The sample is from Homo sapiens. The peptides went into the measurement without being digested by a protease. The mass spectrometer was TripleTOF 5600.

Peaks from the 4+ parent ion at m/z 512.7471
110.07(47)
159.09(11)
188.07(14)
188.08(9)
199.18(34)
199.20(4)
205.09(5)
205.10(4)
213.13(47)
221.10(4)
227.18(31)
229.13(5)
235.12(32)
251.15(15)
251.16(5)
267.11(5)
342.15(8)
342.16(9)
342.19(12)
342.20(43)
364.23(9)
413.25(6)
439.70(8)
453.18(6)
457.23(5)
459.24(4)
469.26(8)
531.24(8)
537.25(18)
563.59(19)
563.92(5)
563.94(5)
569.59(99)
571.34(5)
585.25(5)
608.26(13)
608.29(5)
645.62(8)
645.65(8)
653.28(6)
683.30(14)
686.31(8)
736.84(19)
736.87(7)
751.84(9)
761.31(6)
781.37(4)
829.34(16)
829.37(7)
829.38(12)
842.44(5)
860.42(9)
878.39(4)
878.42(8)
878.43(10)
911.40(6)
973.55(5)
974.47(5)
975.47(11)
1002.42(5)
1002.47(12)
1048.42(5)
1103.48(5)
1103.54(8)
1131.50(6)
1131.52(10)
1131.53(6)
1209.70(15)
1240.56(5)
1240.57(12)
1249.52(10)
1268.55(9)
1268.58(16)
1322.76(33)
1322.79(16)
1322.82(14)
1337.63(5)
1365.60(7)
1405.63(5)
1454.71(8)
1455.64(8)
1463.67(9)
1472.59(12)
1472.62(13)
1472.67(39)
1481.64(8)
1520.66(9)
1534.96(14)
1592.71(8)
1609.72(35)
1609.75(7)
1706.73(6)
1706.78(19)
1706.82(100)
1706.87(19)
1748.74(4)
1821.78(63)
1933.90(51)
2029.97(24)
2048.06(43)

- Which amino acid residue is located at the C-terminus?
  That is tryptophan (W).

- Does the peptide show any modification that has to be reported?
  No modification to report.

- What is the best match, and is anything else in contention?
  LIDPHTQREEPFNEHW, very strong

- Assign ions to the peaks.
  [(205.09, "y1"), (342.15, "y2"), (585.25, "y4"), (829.37, "y6"), (686.31, "y10++"), (1472.67, "y11"), (736.84, "y11++"), (1609.72, "y12"), (537.25, "y12+++"), (1706.78, "y13"), (1821.78, "y14"), (911.40, "y14++"), (645.62, "y15+++"), (227.18, "b2"), (342.20, "b3"), (1706.82, "b14"), (569.59, "b14+++"), (453.18, "y3-H2O"), (1455.64, "y11-NH3"), (1592.71, "y12-NH3"), (199.18, "a2"), (235.12, "int. PH"), (267.11, "int. EH"), (110.07, "Imm-H"), (159.09, "Imm-W")]

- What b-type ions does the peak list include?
  b2, b3 and b14.

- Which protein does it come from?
  Carbohydrate sulfotransferase 11 (CHST11, Q9NPF2), residues 244 to 259.